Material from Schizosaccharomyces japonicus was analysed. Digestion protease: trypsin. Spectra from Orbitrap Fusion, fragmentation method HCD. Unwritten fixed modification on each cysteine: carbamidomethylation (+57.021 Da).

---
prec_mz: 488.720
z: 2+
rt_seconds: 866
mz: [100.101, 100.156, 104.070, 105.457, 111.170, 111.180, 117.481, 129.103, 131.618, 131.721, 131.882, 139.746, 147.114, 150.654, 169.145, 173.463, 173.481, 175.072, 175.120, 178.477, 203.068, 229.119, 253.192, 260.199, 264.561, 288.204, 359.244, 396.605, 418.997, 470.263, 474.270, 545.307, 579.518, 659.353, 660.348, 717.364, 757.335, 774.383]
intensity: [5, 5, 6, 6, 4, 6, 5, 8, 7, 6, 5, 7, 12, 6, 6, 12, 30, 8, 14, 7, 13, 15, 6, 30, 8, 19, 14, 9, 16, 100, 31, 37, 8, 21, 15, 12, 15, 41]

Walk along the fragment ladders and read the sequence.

Given a precursor m/z of 488.720 and a charge of 2+, the neutral mass equals 975.425 Da.

y series read C-terminus first; origin at water plus a proton (19.018):
y1 175.120: +156.102 = R
y2 288.204: +113.084 = L/I
y3 359.244: +71.040 = A
y4 474.270: +115.026 = D
y5 545.307: +71.037 = A
y6 659.353: +114.046 = N
y7 774.383: +115.030 = D
Step from the last y ion to MH+: 202.05 = perhaps D + S (order unknown)

Result: <202.05>DNADALR, incomplete where a mass is shown. Leu and Ile weigh the same, so both are written L.

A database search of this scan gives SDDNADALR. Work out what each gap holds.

202.05 Da is SD, whose residues add up to 202.059.
Total: 975.426 Da calculated, 975.425 Da from the precursor.

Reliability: almost certain, 99%
Fragment matches:
175.120 → y1
288.204 → y2
359.244 → y3
474.270 → y4
545.307 → y5
659.353 → y6
774.383 → y7
203.068 → b2
175.072 → a2